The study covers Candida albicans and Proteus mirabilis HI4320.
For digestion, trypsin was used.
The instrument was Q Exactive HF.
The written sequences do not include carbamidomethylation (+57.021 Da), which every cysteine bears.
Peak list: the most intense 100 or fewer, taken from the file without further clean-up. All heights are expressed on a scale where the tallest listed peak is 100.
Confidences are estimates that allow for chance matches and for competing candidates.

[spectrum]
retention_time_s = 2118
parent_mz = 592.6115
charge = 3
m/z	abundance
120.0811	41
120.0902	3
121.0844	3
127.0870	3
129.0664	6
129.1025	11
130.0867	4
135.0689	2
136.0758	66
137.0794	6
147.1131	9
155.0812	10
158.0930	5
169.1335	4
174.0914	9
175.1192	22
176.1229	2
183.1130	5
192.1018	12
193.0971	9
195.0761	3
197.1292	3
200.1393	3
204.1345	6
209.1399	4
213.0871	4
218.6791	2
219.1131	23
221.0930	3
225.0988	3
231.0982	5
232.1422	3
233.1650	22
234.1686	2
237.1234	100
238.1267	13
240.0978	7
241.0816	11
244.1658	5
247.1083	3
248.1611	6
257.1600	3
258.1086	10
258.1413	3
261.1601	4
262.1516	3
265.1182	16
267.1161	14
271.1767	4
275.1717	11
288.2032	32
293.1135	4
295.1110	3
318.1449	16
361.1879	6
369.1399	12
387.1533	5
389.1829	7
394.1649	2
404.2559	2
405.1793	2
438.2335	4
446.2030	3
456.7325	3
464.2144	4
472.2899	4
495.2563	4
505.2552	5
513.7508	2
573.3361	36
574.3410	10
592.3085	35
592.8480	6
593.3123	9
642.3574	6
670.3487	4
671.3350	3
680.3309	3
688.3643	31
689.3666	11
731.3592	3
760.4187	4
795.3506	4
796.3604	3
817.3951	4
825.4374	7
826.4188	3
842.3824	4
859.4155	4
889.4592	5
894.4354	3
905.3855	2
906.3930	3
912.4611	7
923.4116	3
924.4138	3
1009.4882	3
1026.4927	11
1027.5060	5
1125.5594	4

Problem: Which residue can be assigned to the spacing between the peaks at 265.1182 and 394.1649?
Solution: The step is 129.0467; glutamate (E) has residue mass 129.0426 and matches it.

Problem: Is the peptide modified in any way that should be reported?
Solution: Yes, this peptide has deamidation on N10.

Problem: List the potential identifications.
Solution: TYEEQVNSHN[Deamidated]GVEIR (99%)

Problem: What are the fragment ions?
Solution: 136.0758 immonium Y, 137.0794 immonium Y iso1, 158.0930 y1-NH3+, 175.1192 y1+, 176.1229 y1+ iso1, 225.0988 internal SH, 237.1234 a2+, 238.1267 a2+ iso1, 240.0978 internal EQ-H2O, 247.1083 b2-H2O+, 258.1086 internal EQ, 265.1182 b2+, 271.1767 y2-NH3+, 288.2032 y2+, 293.1135 internal YE, 369.1399 internal EEQ-H2O, 387.1533 internal EEQ, 394.1649 b3+, 456.7325 y8++, 513.7508 y9++, 573.3361 y5+, 574.3410 y5+ iso1, 670.3487 y6-H2O+, 671.3350 y6-NH3+, 688.3643 y6+, 689.3666 y6+ iso1, 825.4374 y7+, 894.4354 y8-H2O+, 912.4611 y8+, 1009.4882 y9-NH3+, 1026.4927 y9+, 1125.5594 y10+